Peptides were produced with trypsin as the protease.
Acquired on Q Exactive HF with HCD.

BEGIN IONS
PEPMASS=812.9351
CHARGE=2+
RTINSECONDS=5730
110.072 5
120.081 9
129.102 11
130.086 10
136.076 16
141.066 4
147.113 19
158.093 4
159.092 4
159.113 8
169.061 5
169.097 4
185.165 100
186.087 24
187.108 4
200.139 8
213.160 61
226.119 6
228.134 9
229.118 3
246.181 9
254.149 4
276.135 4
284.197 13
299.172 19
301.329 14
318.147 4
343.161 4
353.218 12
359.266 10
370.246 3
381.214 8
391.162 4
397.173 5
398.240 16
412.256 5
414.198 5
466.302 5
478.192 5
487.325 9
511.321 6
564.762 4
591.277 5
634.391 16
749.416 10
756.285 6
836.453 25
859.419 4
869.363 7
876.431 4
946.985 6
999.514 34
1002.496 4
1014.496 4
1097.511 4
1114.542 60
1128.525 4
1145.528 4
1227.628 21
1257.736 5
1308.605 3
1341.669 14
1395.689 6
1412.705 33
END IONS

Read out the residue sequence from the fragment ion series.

The 2+ precursor at m/z 812.9351 corresponds to a neutral mass of 1623.856 Da.

y series | from C-terminus | start H2O + H+ (19.018):
y1 147.113: +128.095 = K
y2 246.181: +99.068 = V
y3 359.266: +113.085 = L/I
y4 487.325: +128.059 = Q
y5 634.391: +147.066 = F
y6 749.416: +115.025 = D
y7 836.453: +87.037 = S
y8 999.514: +163.061 = Y
y9 1114.542: +115.028 = D
y10 1227.628: +113.086 = L/I
y11 1341.669: +114.041 = N
y12 1412.705: +71.036 = A
From the last y ion to the intact peptide (MH+): 212.16 = perhaps L/I + V (order unknown)

b ladder as read from the N-terminus, with a proton (1.007) as the base:
b2 213.160: +212.153 = perhaps L/I + V (order unknown)
b3 284.197: +71.037 = A
b4 398.240: +114.043 = N
b5 511.321: +113.081 = L/I

These steps get as far as [212.153]ANLDYSDFQLVK, leaving the gaps open. L is written for L/I.

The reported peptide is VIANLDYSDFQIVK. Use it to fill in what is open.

212.153: VI, 212.152 by calculation
Whole peptide: calculated 1623.851 Da, measured 1623.856.

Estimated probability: 0.99
Matched peaks: 185.165 [a2] | 213.160 [b2] | 1114.542 [y9] | 999.514 [y8] | 1412.705 [y12] | 836.453 [y7] | 186.087 [AN internal] | 1227.628 [y10] | 299.172 [IAN internal] | 147.113 [y1] | 136.076 [imm Y] | 634.391 [y5] | 398.240 [b4] | 1341.669 [y11] | 284.197 [b3] | 129.102 [y1-H2O] | 130.086 [y1-NH3] | 749.416 [y6] | 359.266 [y3] | 228.134 [NL internal] | 246.181 [y2] | 487.325 [y4] | 120.081 [imm F] | 200.139 [NL-CO internal] | 381.214 [b4-NH3] | 1395.689 [y12-NH3] | 511.321 [b5] | 414.198 [ANLD internal] | 478.192 [SDFQ internal] | 412.256 [IANL internal] | 1097.511 [y9-NH3] | 276.135 [FQ internal] | 859.419 [b8-NH3] | 391.162 [DFQ internal] | 343.161 [NLD internal] | 158.093 [AN-CO internal] | 370.246 [a4] | 229.118 [LD internal]